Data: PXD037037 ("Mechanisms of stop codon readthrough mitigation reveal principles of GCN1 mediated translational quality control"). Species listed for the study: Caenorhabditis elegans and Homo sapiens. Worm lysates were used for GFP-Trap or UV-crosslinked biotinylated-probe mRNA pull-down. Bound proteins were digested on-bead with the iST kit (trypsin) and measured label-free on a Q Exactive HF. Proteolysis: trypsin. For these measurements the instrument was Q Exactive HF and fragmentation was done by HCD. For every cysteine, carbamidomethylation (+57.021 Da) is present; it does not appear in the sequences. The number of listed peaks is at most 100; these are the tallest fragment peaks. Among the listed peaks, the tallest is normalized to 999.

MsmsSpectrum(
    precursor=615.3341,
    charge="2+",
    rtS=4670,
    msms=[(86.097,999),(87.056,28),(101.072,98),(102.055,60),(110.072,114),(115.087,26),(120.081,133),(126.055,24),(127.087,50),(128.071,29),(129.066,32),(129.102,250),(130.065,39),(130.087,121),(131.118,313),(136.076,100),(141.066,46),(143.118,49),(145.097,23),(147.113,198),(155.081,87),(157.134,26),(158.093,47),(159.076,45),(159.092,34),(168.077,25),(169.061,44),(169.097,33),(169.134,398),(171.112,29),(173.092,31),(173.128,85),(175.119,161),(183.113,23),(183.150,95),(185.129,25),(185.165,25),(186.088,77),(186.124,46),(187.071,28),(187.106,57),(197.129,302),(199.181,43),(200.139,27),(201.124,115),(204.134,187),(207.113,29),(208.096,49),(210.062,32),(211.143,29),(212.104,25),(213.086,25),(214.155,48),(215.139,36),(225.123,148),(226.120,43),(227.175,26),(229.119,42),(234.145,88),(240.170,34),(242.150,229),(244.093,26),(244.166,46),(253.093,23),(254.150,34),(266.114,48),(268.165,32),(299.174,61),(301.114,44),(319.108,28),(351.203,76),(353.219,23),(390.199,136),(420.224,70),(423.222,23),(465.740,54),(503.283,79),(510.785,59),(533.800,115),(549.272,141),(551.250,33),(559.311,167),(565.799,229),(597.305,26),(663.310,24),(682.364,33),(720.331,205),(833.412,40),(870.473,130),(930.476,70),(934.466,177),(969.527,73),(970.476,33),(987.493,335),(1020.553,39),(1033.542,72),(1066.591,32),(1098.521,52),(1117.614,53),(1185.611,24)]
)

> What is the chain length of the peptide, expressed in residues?
12 residues long.

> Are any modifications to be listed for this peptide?
Yes, it carries oxidation on M6.

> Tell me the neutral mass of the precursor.
Neutral mass = 2 × (m/z − 1.00728) = 1228.654 Da.

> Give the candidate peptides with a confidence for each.
#1 VPVGNM(+15.99)LLGEGK | 99%

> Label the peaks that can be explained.
- imm(L/I), 86.097
- a_2+, 169.134
- b_2+, 197.129
- y_1-H2O+, 129.102
- y_11++, 565.799
- y_1+, 147.113
- y_2+, 204.134
- y_9+, 934.466
- y_4+, 390.199
- y_9-CH4SO+, 870.473
- y_1-NH3+, 130.087
- y_11-CH4SO++, 533.800
- y_5+, 503.283
- y_10+, 1033.542
- imm(E), 102.055
- y_2-NH3+, 187.106
- y_2-H2O+, 186.124
- int. PVG, 254.150
- y_11-CH4SO+, 1066.591
- imm(N), 87.056
- int. GNM(+15.99), 319.108
- int. GEG, 244.093
- b_4+, 353.219